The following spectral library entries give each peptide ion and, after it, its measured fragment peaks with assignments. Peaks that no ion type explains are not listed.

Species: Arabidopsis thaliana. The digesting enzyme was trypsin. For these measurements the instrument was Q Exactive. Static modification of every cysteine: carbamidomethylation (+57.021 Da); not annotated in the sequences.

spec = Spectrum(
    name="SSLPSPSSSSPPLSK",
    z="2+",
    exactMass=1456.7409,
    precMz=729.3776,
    Mz=[986.518, 1170.599, 493.760, 585.803, 541.336, 1073.543, 889.463, 642.350, 802.429, 628.370],
    intensity=[1.00, 0.92, 0.88, 0.65, 0.43, 0.30, 0.25, 0.18, 0.15, 0.09],
    ann=["y(10)", "y(12)", "y(10)(2+)", "y(12)(2+)", "y(5)", "y(11)", "y(9)", "y(13)(2+)", "y(8)", "y(6)"]
)
Probability: 99%